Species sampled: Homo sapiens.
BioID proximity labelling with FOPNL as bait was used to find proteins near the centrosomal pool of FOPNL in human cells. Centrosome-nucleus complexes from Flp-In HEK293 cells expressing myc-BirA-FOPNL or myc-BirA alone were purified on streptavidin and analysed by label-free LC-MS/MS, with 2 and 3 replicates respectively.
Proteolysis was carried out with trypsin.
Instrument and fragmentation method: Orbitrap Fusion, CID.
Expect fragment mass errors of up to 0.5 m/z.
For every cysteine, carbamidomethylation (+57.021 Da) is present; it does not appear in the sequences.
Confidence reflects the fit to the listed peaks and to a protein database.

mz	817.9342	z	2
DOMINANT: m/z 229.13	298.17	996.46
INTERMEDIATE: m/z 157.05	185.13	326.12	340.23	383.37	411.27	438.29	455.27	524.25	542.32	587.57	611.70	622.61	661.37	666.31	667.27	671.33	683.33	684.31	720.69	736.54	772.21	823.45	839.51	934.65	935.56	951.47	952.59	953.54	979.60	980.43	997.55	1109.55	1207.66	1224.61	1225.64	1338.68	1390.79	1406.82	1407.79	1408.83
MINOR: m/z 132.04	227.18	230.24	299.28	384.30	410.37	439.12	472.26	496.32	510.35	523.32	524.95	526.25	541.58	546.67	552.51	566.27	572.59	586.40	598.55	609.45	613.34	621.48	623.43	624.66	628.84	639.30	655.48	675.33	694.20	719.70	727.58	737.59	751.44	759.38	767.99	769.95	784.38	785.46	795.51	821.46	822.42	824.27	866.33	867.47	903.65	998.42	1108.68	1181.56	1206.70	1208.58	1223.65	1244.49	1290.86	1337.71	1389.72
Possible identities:
* AILLPDLSEPNNEPL [high]
Formula: C73H119N17O25
Precursor error: -1.5 ppm
Intensity explained: 49%
Bond coverage: 10 of 14
Order taken from the database: A1-I2, P5-L7, N12-E13
What each peak is:
| m/z | ion |
|---|---|
| 132.04 | y1 |
| 157.05 | a2 |
| 185.13 | b2 |
| 229.13 | y2 |
| 298.17 | b3 |
| 340.23 | y3-H2O |
| 383.37 | a4 |
| 411.27 | b4 |
| 455.27 | y4-NH3 |
| 472.26 | y4 |
| 586.40 | y5 |
| 666.31 | y6-NH3 |
| 683.33 | y6 |
| 684.31 | y6 13C |
| 736.54 | b7 |
| 737.59 | b7 13C |
| 823.45 | b8 |
| 824.27 | b8 13C |
| 934.65 | b9-H2O |
| 935.56 | b9-H2O 13C |
| 952.59 | b9 |
| 1109.55 | y10-H2O |
| 1224.61 | y11 |
| 1225.64 | y11 13C |
| 1337.71 | y12 |
| 1389.72 | b13-NH3 |
| 1406.82 | b13 |
| 1407.79 | b13 13C |